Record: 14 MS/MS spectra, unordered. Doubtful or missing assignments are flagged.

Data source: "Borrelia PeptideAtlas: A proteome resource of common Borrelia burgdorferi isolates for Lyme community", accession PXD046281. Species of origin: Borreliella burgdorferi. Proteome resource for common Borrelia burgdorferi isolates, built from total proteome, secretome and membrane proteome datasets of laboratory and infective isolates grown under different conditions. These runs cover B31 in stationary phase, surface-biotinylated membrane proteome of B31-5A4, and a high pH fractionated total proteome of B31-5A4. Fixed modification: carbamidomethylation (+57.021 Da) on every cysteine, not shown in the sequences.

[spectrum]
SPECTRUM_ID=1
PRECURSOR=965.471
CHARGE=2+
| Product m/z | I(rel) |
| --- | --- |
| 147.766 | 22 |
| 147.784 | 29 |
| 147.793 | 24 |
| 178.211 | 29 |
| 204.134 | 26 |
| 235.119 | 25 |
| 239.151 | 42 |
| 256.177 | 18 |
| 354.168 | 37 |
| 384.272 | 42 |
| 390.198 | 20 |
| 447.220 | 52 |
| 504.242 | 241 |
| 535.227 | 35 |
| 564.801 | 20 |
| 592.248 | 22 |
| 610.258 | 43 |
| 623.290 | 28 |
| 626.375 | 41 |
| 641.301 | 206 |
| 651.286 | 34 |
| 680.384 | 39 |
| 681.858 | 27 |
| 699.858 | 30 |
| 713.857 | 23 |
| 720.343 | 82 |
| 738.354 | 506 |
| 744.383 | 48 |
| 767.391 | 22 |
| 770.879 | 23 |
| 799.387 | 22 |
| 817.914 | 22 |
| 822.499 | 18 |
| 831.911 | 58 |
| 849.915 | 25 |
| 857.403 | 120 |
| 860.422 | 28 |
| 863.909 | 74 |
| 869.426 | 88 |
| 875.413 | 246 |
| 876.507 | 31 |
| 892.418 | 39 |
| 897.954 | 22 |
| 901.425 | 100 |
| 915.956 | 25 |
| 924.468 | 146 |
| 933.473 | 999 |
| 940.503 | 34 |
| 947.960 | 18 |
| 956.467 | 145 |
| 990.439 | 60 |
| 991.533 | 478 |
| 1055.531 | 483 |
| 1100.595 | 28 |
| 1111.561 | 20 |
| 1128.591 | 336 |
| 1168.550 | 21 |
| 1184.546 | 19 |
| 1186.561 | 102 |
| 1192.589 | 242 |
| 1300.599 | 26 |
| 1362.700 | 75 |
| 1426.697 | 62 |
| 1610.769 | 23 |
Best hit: VRGVAM(+15.99)NPVDHPHGGGEGK
Match probability: 0.99
Modified residues: oxidation on M6 | Precursor neutral mass: 1928.927 Da
Fragment annotation:
204.134	y2
235.119	HP internal
239.151	b2-NH3
256.177	b2
390.198	y4
447.220	y5
504.242	y6
535.227	PHGGGE internal
623.290	y7-H2O
641.301	y7
680.384	b7-CH4SO
713.857	b13^2
720.343	y8-H2O
738.354	y8
744.383	b7
770.879	b15^2
799.387	b16^2
857.403	y9-H2O
863.909	b17^2
875.413	y9
876.507	b9-CH4SO
892.418	b18^2
933.473	precursor-CH4SO^2
940.503	b9
956.467	precursor-H2O^2
990.439	y10
991.533	b10-CH4SO
1055.531	b10
1128.591	b11-CH4SO
1168.550	y12-H2O
1186.561	y12
1192.589	b11
1300.599	y13
1362.700	b13-CH4SO
1426.697	b13
1610.769	y17-CH4SO

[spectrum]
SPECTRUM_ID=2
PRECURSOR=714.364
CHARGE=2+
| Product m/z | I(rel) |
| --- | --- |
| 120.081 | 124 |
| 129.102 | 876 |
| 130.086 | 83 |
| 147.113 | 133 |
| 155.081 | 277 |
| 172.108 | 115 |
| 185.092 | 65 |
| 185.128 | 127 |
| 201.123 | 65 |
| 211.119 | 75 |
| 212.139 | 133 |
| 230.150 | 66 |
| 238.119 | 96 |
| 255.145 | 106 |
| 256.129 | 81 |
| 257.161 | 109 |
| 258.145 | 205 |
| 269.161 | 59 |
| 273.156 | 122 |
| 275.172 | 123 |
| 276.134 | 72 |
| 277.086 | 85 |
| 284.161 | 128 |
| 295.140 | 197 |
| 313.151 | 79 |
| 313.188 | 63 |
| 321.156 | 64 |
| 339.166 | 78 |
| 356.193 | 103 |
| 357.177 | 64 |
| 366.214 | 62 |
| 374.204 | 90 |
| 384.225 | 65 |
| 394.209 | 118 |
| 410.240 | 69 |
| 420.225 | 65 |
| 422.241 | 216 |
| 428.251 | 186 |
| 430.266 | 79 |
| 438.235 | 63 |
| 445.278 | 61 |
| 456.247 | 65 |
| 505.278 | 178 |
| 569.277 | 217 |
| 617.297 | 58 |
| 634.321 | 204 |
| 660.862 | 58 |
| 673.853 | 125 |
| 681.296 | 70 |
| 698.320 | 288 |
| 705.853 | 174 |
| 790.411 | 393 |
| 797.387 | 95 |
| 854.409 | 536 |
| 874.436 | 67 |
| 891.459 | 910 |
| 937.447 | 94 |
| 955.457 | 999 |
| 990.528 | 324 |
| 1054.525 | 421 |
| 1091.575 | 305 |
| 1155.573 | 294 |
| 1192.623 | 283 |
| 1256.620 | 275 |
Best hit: unidentified
Precursor neutral mass: 1426.713 Da

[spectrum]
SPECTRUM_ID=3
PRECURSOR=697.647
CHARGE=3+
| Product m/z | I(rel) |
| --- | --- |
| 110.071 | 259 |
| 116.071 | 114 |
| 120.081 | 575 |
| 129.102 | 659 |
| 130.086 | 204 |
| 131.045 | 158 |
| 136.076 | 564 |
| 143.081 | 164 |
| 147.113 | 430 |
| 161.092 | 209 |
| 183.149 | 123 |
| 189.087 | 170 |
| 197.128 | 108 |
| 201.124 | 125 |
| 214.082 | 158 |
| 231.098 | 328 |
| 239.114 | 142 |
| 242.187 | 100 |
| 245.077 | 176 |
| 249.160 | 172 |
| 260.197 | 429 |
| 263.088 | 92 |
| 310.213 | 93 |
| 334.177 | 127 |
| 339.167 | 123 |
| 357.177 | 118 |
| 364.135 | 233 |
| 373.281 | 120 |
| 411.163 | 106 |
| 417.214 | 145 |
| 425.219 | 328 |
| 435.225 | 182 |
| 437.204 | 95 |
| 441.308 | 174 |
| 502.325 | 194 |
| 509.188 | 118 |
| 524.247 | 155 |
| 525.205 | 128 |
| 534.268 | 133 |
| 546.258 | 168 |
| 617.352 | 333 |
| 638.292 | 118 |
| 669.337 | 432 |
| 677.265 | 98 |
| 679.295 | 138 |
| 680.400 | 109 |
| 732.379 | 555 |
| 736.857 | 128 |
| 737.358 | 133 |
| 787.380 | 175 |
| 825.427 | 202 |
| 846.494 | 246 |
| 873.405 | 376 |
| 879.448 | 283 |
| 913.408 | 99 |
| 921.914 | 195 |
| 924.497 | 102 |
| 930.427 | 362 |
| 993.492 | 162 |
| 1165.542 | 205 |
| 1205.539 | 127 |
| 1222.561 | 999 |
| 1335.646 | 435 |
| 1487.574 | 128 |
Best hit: (+42.01)-STNGDTHLGGDNFDDEIIK via the M+1 peak
Match probability: 0.85
Competing matches: (+42.01)-STN(+0.98)GDTHLGGDNFDDEIIK, probability 0.10
Modified residues: acetylation on the N-terminus | Precursor neutral mass: 2089.919 Da (M+1 peak)
Fragment annotation for the leading candidate:
110.071	imm H
120.081	imm F
129.102	y1-H2O
130.086	y1-NH3
147.113	y1
231.098	b2
239.114	TH internal
242.187	y2-H2O
245.077	DE internal
260.197	y2
373.281	y3
411.163	GDTH internal
502.325	y4
617.352	y5
732.379	y6
736.857	y13^2
737.358	y13^2 M+1
787.380	y14^2
873.405	y16^2
879.448	y7
921.914	y17-NH3^2
930.427	y17^2
993.492	y8
1165.542	y10
1205.539	y11-NH3
1222.561	y11
1335.646	y12

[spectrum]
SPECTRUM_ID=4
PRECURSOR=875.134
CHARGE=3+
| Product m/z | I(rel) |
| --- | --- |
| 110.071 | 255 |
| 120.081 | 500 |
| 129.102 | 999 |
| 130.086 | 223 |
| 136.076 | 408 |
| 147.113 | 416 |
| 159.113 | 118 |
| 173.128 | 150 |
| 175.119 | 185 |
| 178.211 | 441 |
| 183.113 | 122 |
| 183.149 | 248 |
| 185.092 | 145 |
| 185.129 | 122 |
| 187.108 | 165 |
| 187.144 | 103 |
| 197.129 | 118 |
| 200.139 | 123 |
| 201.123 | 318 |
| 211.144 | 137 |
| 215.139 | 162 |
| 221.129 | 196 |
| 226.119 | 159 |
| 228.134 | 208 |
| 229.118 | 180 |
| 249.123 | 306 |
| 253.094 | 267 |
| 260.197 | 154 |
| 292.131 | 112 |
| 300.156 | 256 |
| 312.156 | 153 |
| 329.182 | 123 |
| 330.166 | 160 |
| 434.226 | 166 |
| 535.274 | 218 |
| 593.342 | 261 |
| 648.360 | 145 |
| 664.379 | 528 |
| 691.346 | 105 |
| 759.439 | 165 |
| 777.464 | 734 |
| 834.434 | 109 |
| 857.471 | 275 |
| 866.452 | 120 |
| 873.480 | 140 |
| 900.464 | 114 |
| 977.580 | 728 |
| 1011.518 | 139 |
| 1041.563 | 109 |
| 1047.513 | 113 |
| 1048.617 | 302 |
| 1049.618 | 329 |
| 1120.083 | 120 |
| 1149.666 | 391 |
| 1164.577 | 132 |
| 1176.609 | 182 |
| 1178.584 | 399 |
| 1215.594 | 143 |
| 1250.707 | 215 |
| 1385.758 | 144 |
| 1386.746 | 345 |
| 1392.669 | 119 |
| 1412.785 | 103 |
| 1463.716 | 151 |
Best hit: unassigned
Precursor neutral mass: 2622.380 Da

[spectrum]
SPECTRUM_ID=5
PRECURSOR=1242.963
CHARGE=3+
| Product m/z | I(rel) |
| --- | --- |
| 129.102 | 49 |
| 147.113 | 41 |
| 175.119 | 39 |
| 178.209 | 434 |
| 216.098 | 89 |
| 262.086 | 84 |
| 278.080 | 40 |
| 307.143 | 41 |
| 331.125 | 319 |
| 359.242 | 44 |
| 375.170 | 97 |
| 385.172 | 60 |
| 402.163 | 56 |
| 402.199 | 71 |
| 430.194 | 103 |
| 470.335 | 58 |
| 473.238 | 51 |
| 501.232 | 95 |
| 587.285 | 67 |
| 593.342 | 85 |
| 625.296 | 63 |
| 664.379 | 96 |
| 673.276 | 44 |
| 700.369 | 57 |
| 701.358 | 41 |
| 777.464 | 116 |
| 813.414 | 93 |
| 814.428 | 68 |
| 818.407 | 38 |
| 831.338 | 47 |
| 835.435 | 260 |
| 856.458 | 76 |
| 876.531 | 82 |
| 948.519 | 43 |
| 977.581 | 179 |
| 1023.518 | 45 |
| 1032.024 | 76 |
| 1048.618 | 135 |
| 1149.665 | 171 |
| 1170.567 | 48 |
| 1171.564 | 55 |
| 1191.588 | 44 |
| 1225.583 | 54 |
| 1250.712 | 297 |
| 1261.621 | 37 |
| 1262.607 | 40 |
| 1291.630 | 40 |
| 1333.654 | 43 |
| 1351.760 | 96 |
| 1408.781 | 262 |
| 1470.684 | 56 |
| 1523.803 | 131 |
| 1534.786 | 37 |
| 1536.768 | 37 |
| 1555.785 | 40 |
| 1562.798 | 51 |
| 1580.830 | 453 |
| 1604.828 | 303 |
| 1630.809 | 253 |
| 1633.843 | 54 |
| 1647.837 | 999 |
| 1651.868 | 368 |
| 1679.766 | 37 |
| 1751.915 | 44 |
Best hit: unknown
Precursor neutral mass: 3725.867 Da

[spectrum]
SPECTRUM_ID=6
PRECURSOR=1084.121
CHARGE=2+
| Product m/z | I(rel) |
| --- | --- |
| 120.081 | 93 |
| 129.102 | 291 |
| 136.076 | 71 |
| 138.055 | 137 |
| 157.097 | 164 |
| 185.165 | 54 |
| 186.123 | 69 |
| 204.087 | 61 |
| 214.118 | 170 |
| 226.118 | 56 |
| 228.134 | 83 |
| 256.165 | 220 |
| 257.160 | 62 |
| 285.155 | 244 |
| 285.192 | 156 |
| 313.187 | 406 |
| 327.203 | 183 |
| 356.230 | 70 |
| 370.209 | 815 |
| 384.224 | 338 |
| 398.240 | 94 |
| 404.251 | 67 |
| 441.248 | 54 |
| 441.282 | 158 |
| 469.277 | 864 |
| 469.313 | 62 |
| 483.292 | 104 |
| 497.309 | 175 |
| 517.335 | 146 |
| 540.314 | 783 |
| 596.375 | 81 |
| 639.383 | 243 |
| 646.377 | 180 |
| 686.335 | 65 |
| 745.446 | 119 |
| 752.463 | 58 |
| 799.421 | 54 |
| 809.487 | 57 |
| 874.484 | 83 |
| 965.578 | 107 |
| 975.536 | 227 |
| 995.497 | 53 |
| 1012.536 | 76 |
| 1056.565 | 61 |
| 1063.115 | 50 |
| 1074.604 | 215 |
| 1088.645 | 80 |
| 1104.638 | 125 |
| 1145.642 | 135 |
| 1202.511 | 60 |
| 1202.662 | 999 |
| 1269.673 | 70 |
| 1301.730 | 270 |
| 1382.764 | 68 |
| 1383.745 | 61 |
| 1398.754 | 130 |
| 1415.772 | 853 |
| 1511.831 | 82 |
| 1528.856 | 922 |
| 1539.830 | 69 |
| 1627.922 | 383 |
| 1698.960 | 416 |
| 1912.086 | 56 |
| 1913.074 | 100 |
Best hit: (+42.01)-LVGGVAVINVGAVTEVELKEK via the M+1 peak
Match probability: 0.99
Modified residues: acetylation on the N-terminus | Precursor neutral mass: 2166.227 Da (M+1 peak)
Fragment annotation:
129.102	y1-H2O
157.097	VG internal
186.123	NV-CO internal
214.118	NV internal
228.134	IN internal
285.155	GGVA internal
313.187	VGGV internal
327.203	VIN internal
384.224	INVG internal
398.240	AVIN internal
404.251	y3
517.335	y4
646.377	y5
745.446	y6
874.484	y7
975.536	y8
1074.604	y9
1145.642	y10
1202.662	y11
1301.730	y12
1398.754	y13-NH3
1415.772	y13
1511.831	y14-NH3
1528.856	y14
1627.922	y15
1698.960	y16
1912.086	y19
1913.074	y19 M+1

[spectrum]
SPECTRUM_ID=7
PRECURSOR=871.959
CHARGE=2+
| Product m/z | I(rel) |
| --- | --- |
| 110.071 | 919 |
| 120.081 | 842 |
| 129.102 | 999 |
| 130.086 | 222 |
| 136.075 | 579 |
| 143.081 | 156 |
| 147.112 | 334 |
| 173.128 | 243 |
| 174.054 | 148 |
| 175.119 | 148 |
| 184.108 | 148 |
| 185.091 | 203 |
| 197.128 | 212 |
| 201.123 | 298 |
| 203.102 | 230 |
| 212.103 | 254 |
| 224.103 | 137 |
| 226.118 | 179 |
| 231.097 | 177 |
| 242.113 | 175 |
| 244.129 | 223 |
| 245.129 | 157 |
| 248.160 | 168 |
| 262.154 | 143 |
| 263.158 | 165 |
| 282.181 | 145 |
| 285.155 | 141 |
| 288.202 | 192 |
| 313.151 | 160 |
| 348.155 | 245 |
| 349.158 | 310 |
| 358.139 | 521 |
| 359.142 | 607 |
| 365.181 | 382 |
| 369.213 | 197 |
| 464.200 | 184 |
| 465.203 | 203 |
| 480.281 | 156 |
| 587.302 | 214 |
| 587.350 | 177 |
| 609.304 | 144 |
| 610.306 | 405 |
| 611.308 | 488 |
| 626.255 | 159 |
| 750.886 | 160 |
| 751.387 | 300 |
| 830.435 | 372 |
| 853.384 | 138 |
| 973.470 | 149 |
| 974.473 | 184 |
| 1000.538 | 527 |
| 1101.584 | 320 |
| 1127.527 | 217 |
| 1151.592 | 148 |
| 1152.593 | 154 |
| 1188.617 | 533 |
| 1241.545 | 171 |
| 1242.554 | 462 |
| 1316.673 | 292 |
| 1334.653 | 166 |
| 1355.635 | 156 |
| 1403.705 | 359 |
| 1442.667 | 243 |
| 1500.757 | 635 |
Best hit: unidentified
Precursor neutral mass: 1741.903 Da

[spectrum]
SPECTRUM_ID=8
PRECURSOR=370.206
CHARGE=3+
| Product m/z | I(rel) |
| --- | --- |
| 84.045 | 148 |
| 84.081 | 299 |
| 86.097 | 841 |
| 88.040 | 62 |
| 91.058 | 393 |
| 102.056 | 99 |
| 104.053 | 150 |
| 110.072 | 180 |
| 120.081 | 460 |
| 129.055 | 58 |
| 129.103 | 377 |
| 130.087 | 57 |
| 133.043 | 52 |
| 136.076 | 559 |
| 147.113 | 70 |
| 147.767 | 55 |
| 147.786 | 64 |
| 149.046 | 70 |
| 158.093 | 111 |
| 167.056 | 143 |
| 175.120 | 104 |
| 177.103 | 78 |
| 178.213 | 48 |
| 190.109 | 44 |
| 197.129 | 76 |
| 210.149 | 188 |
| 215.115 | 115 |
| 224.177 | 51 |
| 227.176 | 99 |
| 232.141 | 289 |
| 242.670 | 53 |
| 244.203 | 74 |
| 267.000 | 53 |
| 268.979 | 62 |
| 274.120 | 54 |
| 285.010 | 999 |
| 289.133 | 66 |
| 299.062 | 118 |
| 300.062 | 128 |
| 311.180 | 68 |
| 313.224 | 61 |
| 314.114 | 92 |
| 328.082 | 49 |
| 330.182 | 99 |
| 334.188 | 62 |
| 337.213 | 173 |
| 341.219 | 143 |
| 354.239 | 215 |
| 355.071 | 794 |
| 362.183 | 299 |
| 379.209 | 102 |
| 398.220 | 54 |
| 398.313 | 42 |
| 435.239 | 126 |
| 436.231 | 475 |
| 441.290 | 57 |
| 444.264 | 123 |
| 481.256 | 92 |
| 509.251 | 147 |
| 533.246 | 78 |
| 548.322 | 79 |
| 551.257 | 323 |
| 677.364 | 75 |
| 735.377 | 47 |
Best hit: MKLAIN(+0.98)GFGR via the M+1 peak
Match probability: 0.99
Modified residues: deamidation on N6 | Precursor neutral mass: 1107.596 Da (M+1 peak)
Fragment annotation:
84.081	imm K-NH3
86.097	imm L/I
104.053	imm M
120.081	imm F
158.093	y1-NH3
175.120	y1
190.109	y3^2
215.115	y2-NH3
232.141	y2
313.224	KLA internal
362.183	y3-NH3
379.209	y3
436.231	y4
444.264	b4
551.257	y5
735.377	y7

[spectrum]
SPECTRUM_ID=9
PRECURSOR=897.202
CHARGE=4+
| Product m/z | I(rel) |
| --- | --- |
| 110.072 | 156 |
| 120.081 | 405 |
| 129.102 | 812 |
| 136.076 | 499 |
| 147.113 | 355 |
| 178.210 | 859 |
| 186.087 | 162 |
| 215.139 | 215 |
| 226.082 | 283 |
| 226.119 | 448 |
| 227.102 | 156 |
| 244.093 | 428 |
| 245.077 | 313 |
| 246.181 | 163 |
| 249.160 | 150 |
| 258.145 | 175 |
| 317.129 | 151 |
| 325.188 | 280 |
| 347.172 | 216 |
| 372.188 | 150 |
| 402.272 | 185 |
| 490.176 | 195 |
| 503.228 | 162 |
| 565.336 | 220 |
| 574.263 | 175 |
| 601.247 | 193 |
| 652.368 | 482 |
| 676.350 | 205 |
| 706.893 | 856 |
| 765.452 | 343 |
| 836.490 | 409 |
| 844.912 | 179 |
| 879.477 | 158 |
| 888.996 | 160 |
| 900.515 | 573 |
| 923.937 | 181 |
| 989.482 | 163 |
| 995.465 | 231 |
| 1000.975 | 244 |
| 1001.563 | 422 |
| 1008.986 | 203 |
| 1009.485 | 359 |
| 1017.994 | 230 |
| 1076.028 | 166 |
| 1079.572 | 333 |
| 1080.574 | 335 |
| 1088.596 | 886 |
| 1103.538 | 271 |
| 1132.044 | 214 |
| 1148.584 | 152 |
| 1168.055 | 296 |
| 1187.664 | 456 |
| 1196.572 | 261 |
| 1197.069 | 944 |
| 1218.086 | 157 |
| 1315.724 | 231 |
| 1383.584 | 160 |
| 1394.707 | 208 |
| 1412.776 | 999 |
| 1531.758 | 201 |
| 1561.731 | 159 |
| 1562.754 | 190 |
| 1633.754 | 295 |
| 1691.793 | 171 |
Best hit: no reliable match
Precursor neutral mass: 3584.779 Da

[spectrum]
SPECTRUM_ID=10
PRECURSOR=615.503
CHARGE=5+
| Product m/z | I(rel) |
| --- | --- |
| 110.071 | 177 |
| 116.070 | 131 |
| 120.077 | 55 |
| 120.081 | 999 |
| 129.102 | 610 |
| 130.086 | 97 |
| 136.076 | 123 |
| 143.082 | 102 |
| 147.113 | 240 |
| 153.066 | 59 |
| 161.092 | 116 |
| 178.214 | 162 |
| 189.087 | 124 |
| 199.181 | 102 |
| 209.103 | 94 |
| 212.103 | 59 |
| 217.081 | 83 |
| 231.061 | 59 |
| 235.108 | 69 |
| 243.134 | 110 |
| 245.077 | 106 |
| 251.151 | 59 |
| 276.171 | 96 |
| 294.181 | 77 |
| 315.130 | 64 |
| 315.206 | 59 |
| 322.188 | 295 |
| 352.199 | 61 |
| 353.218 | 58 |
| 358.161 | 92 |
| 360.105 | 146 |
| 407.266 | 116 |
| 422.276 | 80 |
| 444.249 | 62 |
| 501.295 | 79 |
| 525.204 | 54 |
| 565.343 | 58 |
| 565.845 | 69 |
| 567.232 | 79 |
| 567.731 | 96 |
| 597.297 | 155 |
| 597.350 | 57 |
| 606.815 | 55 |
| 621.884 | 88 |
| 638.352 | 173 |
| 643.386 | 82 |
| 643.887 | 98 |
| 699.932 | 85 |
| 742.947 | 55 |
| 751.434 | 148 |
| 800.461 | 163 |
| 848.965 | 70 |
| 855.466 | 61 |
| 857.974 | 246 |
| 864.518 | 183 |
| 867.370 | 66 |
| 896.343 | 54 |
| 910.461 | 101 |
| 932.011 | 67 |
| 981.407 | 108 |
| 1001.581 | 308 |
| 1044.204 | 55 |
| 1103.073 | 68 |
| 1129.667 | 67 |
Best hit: (+42.01)-STN(+0.98)GDTHLGGDNFDDEIIKHLISEFKK
Match probability: 0.70
Competing matches: (+42.01)-STNGDTHLGGDNFDDEIIKHLISEFKK via the M+1 peak, probability 0.25
Precursor neutral mass: 3072.479 Da
Fragment annotation for the leading candidate:
110.071	imm H
120.081	imm F
129.102	y1-H2O
130.086	y1-NH3
147.113	y1
189.087	TN(+0.98)-CO internal
217.081	TN(+0.98) internal
231.061	DD internal
243.134	EI internal
245.077	DE internal
251.151	y6^3
276.171	FK internal
352.199	THL internal
358.161	DEI internal
360.105	DDE internal
422.276	y3
501.295	y8^2
565.343	y9^2
565.845	y9^2 M+1
621.884	y10^2
638.352	y5
742.947	y12^2
751.434	y6
800.461	y13^2
848.965	y14-H2O^2
857.974	y14^2
864.518	y7
1001.581	y8
1103.073	y19^2
1129.667	y9

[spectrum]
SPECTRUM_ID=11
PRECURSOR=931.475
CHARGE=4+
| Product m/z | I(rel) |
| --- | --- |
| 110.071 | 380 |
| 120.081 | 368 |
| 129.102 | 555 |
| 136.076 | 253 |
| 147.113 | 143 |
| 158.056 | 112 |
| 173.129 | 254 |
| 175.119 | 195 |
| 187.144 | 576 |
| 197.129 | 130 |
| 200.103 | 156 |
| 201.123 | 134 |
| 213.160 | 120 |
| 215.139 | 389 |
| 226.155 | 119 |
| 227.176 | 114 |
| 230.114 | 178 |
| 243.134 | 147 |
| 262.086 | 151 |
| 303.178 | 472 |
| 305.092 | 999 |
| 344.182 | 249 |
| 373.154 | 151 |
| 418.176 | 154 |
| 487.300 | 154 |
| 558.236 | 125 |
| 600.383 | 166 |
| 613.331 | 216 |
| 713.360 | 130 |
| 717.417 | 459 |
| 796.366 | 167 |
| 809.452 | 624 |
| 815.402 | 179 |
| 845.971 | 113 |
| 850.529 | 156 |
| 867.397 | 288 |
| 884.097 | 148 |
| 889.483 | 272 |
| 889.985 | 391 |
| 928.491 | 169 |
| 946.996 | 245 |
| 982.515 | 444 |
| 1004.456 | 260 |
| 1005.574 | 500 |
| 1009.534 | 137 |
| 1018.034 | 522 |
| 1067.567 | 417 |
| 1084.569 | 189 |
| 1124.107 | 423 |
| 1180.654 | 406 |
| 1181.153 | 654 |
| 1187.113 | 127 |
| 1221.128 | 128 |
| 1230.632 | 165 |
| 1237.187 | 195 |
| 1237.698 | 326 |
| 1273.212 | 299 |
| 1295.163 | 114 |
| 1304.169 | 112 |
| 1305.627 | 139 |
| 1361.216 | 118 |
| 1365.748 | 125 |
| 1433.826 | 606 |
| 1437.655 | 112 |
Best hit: unassigned
Precursor neutral mass: 3721.871 Da

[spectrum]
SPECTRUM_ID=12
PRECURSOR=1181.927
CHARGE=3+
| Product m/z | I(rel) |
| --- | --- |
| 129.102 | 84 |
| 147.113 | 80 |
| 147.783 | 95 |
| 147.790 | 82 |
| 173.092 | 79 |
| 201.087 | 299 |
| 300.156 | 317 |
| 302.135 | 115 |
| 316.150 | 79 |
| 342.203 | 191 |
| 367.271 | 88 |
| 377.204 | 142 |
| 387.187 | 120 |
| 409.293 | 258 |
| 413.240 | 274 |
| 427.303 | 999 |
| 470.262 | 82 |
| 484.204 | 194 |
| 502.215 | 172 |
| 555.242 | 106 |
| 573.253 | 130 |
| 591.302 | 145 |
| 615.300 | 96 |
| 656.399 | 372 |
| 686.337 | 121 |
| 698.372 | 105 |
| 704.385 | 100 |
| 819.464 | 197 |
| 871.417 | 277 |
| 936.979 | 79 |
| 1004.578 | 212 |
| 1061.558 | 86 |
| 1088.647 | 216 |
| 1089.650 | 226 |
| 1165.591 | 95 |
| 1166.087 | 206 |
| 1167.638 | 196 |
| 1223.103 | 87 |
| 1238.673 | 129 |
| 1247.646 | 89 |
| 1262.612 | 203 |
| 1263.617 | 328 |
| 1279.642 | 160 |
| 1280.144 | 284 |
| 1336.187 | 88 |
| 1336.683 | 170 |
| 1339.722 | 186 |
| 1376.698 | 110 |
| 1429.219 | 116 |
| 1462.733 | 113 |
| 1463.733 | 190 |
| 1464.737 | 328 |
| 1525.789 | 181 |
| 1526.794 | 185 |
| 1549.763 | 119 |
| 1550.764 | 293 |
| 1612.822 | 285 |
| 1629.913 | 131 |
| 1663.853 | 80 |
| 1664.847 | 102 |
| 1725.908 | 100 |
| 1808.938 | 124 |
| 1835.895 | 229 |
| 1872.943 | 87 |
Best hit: unknown
Precursor neutral mass: 3542.759 Da

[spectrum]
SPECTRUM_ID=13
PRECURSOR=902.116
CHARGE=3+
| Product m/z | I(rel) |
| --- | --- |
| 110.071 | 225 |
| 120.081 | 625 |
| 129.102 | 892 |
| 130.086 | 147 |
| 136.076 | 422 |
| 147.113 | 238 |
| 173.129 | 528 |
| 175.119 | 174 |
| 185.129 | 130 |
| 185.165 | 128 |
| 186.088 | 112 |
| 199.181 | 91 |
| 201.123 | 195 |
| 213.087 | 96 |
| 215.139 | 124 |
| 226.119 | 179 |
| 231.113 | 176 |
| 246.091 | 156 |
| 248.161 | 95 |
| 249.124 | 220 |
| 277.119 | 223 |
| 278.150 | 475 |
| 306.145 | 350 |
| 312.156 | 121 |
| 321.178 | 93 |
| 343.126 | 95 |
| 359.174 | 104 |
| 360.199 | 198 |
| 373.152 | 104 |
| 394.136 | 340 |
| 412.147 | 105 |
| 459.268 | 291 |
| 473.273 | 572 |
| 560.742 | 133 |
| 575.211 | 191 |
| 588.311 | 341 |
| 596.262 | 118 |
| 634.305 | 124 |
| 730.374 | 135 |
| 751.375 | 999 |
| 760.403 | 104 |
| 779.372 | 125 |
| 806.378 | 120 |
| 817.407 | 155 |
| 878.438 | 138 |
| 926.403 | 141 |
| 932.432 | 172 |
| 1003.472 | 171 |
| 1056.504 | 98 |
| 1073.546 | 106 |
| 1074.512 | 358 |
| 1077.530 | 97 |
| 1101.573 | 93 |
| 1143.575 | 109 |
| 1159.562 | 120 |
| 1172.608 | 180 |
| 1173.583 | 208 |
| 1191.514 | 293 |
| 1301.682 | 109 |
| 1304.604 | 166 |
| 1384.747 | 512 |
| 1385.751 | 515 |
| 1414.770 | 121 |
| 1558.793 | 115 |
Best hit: NMITGAAQM(+15.99)DAAILLVAADSGAEPQTK via the M+1 peak
Match probability: 0.98
Modified residues: oxidation on M9 | Precursor neutral mass: 2703.326 Da (M+1 peak)
Fragment annotation:
129.102	y1-H2O
130.086	y1-NH3
147.113	y1
246.091	b2
248.161	y2
359.174	b3
473.273	y4
730.374	y7
817.407	y8
932.432	y9
1003.472	y10
1056.504	y11-H2O
1074.512	y11
1173.583	y12
1191.514	b12
1304.604	b13

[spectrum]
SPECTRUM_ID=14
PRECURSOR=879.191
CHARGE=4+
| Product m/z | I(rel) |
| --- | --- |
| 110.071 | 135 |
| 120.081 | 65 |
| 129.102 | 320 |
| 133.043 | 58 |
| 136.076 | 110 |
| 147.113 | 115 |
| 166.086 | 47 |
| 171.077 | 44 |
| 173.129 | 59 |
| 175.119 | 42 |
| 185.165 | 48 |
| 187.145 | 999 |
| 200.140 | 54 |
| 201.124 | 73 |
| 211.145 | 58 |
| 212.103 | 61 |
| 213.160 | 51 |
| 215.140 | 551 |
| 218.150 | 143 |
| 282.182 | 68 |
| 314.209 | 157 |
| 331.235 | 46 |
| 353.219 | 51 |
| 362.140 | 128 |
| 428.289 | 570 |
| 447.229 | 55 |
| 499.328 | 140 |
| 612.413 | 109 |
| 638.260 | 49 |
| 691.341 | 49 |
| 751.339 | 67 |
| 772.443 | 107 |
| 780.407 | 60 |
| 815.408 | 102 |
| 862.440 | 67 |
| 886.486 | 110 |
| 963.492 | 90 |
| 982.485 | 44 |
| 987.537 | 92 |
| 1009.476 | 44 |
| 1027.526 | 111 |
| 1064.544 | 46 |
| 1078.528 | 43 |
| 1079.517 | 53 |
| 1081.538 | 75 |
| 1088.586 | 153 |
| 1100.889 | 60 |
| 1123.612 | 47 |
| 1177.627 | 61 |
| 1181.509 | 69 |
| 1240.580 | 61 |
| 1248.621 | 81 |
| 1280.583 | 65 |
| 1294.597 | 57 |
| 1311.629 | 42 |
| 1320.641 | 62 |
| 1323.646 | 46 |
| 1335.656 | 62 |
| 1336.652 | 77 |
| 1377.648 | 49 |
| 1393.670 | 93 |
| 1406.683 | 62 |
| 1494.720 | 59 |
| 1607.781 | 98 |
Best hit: TIVLGVNDHDIN(+0.98)SDLKAVSNASCTTNCLAPLAK via the M+1 peak
Match probability: 0.75
Competing matches: TIVLGVNDHDINSDLKAVSN(+0.98)ASCTTNCLAPLAK via the M+1 peak, probability 0.15
Precursor neutral mass: 3512.735 Da (M+1 peak)
Fragment annotation for the leading candidate:
110.071	imm H
129.102	y1-H2O
133.043	imm C(cam)
147.113	y1
185.165	IV-CO internal
187.145	a2
200.140	y2-H2O
201.124	y2-NH3
211.145	PL internal
213.160	IV internal
215.140	b2
218.150	y2
282.182	LAP internal
314.209	b3
331.235	y3
353.219	APLA internal
428.289	y4
499.328	y5
612.413	y6
772.443	y7
886.486	y8
987.537	y9
1064.544	b10
1088.586	y10
1177.627	b11
1248.621	y11
1335.656	y12
1336.652	y12 M+1
1406.683	y13
1494.720	b14
1607.781	b15